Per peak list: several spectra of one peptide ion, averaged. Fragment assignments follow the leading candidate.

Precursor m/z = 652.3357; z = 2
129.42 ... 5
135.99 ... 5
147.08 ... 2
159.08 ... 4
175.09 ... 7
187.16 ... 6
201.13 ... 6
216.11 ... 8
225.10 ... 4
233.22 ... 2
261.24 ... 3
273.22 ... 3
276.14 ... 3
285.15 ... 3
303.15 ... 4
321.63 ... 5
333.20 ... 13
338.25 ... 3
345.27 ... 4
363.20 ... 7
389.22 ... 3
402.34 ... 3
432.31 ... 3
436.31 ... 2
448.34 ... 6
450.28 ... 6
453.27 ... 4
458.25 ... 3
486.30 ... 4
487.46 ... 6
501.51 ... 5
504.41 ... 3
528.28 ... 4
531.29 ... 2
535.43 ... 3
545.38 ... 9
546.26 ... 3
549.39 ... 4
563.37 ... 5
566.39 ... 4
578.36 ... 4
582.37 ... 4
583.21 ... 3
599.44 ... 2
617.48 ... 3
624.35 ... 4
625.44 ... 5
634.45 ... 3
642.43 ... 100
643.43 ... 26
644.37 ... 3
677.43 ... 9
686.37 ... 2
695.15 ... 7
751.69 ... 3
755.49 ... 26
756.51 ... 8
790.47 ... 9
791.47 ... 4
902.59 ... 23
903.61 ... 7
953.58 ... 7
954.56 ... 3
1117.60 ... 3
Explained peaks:
333.20 → y3 +ASR
448.34 → y4 +D
545.38 → y5 +P
642.43 → y6 +P
755.49 → y7 +L
902.59 → y8 +F
1117.60 → y10 +SQ
187.16 → b2 +VS
402.34 → b4 +SQ
549.39 → b5 +F
528.28 → y5-NH3
624.35 → y6-H2O
625.44 → y6-NH3
531.29 → b5-H2O
953.58 → b9-H2O
634.45 → a6
546.26 → y5 iso1
756.51 → y7 iso1
903.61 → y8 iso1
Top hit: VSSQFLPPDASR, 0.99
Modifications: none
Chemical formula: C57H90N16O19
Calculated monoisotopic mass: 1302.6568 Da
Share of listed intensity explained: 53%
Bond coverage: 7 of 11
Order not shown by the fragments: V1-S2, S3-Q4, A10-R12

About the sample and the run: Origin (species): Zea mays. Fragmentation type: HCD. Expect fragment mass errors of up to 0.5 m/z.